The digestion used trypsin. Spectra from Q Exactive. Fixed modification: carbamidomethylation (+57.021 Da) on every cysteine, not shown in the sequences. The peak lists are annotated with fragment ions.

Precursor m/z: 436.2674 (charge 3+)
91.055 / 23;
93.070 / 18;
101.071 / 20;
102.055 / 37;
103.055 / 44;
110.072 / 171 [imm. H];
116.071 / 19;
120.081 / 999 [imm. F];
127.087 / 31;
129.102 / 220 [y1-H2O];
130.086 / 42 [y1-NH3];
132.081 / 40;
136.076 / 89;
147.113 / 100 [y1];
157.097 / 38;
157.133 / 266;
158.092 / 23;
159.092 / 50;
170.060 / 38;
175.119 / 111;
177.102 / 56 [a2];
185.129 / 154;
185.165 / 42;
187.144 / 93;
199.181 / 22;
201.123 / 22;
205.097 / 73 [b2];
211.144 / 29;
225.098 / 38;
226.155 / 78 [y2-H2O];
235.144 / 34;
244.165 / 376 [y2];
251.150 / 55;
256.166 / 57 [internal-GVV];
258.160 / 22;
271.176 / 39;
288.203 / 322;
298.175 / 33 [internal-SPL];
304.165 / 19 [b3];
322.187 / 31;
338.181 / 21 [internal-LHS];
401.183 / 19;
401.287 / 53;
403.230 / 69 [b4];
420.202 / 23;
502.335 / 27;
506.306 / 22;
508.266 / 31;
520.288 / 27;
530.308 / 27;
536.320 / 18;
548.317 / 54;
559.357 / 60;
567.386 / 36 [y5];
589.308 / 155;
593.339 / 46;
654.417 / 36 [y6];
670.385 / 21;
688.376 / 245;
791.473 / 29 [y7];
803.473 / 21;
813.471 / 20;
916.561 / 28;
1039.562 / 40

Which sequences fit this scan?
FGVVLHSPLIPK (confidence 0.99)

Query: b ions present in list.
b2, b3 and b4.

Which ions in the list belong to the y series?
y1, y2, y5, y6 and y7.

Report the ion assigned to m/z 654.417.
The peak at m/z 654.417 belongs to y6, i.e. the last 6 residues (SPLIPK), charge 1+.

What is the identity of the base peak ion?
m/z 120.081 represents imm. F, namely the immonium ion of phenylalanine.